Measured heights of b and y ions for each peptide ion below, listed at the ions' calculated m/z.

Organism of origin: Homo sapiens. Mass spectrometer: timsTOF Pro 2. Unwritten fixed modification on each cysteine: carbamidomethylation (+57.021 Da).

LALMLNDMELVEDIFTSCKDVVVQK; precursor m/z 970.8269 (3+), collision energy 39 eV
275.171   38 y2 / 298.213   87 b3 / 374.240   32 y3 / 429.253   94 b4 / 473.308   19 y4 / 488.268   38 y8++
542.337   57 b5 / 572.377   20 y5 / 582.308   46 y10++ / 656.380   9 b6 / 687.404   31 y6 / 712.384   24 y12++
769.898   57 y13++ / 771.407   46 b7 / 815.499   38 y7 / 834.419   20 y14++ / 883.953   41 y15++ / 902.447   31 b8
940.495   36 y16++ / 975.529   9 y8 / 1005.017   47 y17++ / 1031.490   10 b9 / 1070.537   68 y18++ / 1128.050   31 y19++
1163.609   28 y10 / 1170.052   20 b20++ / 1185.072   62 y20++ / 1241.614   100 y21++ / 1243.642   20 b11 / 1307.134   69 y22++
1310.677   8 y11 / 1363.676   44 y23++ / 1399.195   50 y24++ / 1667.831   8 y14

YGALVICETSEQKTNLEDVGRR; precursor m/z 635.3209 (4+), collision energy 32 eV
221.092   41 b2 / 292.129   37 b3 / 301.672   96 y5++ / 405.213   56 b4 / 479.757   38 y8++ / 487.310   78 y4
504.282   14 b5 / 530.281   69 y9++ / 594.328   47 y10++ / 602.337   85 y5 / 658.357   100 y11++ / 722.879   71 y12++
816.919   15 y14++ / 881.440   60 y15++ / 961.455   46 y16++ / 1017.997   35 y17++ / 1067.531   31 y18++

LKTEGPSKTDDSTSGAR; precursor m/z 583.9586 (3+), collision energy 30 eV
343.234   62 b3 / 390.210   37 y4 / 471.766   75 b9++ / 472.277   26 b4 / 491.257   39 y5 / 519.247   45 y10++
529.298   15 b5 / 578.289   27 y6 / 611.289   29 y12++ / 626.351   12 b6 / 639.800   82 y13++ / 693.316   17 y7
704.321   100 y14++ / 754.845   27 y15++ / 808.343   46 y8 / 818.892   26 y16++ / 909.391   24 y9 / 1037.486   13 y10

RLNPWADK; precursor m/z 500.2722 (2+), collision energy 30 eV
333.177   44 y3 / 384.235   100 b3 / 519.256   55 y4 / 616.309   60 y5 / 667.367   73 b5 / 738.405   16 b6
853.432   18 b7

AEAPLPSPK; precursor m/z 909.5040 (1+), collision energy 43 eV
369.177   51 b4 / 428.250   59 y4 / 482.261   35 b5 / 541.334   14 y5 / 638.387   61 y6 / 709.424   100 y7

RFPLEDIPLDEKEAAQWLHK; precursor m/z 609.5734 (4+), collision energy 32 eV
284.172   42 y2 / 304.177   39 b2 / 397.256   20 y3 / 427.238   23 y7++ / 514.314   67 b4 / 555.806   59 y9++
583.335   21 y4 / 643.356   30 b5 / 677.841   16 y11++ / 711.394   10 y5 / 734.383   100 y12++ / 758.383   55 b6
782.431   23 y6 / 782.910   77 y13++ / 853.468   49 y7 / 871.467   23 b7 / 982.510   35 y8 / 1076.557   17 b18++
1110.605   10 y9

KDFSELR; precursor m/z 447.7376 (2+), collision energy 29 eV
288.203   38 y2 / 478.230   40 b4 / 504.278   77 y4 / 651.346   100 y5 / 766.373   70 y6

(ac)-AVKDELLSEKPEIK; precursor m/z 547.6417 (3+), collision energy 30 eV
341.218   21 b3 / 415.735   100 y7++ / 486.292   91 y4 / 528.819   74 y9++ / 585.288   15 b5 / 593.340   92 y10++
691.364   17 b12++ / 811.456   33 b7 / 830.462   86 y7 / 943.546   17 y8 / 1056.630   15 y9

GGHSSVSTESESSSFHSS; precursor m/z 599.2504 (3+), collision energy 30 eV
252.109   25 b3 / 282.624   82 y5++ / 330.141   58 y3 / 339.141   83 b4 / 357.164   75 b8++ / 369.656   67 y7++
426.173   11 b5 / 465.202   31 b10++ / 477.209   29 y4 / 525.242   67 b6 / 529.723   44 b11++ / 564.241   20 y5
612.274   79 b7 / 651.273   68 y6 / 660.271   11 b14++ / 713.321   25 b8 / 738.305   100 y7 / 842.364   75 b9
867.348   27 y8 / 929.396   12 b10 / 954.380   42 y9 / 1058.438   37 b11 / 1083.422   22 y10 / 1184.470   17 y11

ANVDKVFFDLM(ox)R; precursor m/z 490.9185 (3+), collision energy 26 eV
322.154   12 y2 / 400.183   48 b4 / 435.238   27 y3 / 528.278   39 b5 / 536.286   45 y8++ / 550.265   100 y4
593.800   81 y9++ / 627.346   49 b6 / 643.334   28 y10++ / 648.818   40 b11++ / 697.334   49 y5 / 700.356   44 y11++
774.414   34 b7 / 844.402   14 y6 / 943.471   12 y7 / 1036.510   16 b9 / 1071.566   11 y8

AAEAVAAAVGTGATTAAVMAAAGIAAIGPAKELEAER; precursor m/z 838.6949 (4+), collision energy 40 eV
272.124   35 b3 / 309.166   55 y5++ / 343.161   69 b4 / 442.230   30 b5 / 513.267   31 b6 / 584.304   32 b7
617.325   56 y5 / 655.341   48 b8 / 677.870   70 y13++ / 734.412   73 y14++ / 754.409   100 b9 / 762.923   44 y15++
984.533   34 y20++ / 1020.051   53 y21++ / 1042.553   29 y9 / 1055.570   99 y22++ / 1099.574   77 y10 / 1220.647   69 y26++
1283.695   16 y12 / 1299.681   13 y28++ / 1354.733   31 y13 / 1384.707   39 b17 / 1467.817   13 y14

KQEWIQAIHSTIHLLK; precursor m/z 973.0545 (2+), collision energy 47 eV
257.161   71 b2 / 373.281   34 y3 / 386.203   15 b3 / 510.340   63 y4 / 572.283   15 b4 / 623.424   38 y5
685.367   57 b5 / 811.504   78 y7 / 884.462   100 b7 / 948.562   84 y8 / 1061.647   56 y9 / 1132.684   62 y10
1134.605   32 b9 / 1221.637   32 b10 / 1260.742   49 y11 / 1373.826   63 y12 / 1435.769   16 b12 / 1685.912   62 b14

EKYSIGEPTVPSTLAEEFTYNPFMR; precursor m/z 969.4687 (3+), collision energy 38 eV
453.228   29 y3 / 464.721   12 y7++ / 538.255   82 y8++ / 550.281   100 y4 / 552.782   52 b10++ / 621.324   11 b5
664.324   71 y5 / 667.298   74 y10++ / 678.346   27 b6 / 695.348   12 b13++ / 702.816   66 y11++ / 751.891   13 b14++
787.409   63 b15++ / 807.388   45 b7 / 827.387   91 y6 / 851.930   41 b16++ / 901.925   55 y15++ / 916.452   47 b17++
928.435   52 y7 / 989.986   43 b18++ / 1005.489   41 b9 / 1040.510   66 b19++ / 1050.509   62 y18++ / 1075.503   52 y8
1104.557   25 b10 / 1200.083   51 y21++ / 1204.546   26 y9 / 1288.642   11 b12 / 1325.131   55 y23++ / 1333.588   44 y10
1404.625   29 y11 / 1502.774   44 b14 / 1517.709   26 y12 / 1573.811   46 b15